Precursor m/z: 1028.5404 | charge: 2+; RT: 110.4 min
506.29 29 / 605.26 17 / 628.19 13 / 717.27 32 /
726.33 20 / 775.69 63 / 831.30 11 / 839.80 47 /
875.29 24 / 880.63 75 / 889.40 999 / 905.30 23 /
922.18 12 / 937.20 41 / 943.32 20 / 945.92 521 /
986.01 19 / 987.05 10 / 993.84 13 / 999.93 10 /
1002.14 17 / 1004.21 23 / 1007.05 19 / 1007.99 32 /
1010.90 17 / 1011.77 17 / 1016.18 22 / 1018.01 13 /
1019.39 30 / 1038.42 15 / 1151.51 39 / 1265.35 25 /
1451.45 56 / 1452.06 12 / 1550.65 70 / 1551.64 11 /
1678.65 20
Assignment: [TMT6plex]-NLGNSC[Carbamidomethyl]YLNSVVQVLF [strong]
Monoisotopic mass: 2055.0662 Da | Error: +0.0 ppm | Matched intensity: 14% | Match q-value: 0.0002 | Protein match: Ubiquitin carboxyl-terminal hydrolase 5 (Usp5, P56399) | Protein's organism: Mus musculus | Peptide ends: one end was not made by the enzyme | Residues the ladder does not order: N1-C6, Y7-L8, S10-V11, V14-F16
Peak identities:
  1550.65 b12
  1451.45 b11
  1151.51 b8
  1019.39 parent-H2O²⁺
  506.29 y4
  1265.35 b9
  875.29 b6
  905.30 y8
  1678.65 b13
  605.26 y5
  1551.64 b12 isotope

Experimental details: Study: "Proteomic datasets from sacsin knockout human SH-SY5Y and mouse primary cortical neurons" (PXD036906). The biological source of the sample is Mus musculus. The enzyme used for digestion was trypsin. The method of fragmentation was CID. Fragment m/z values are accurate only to about 0.5.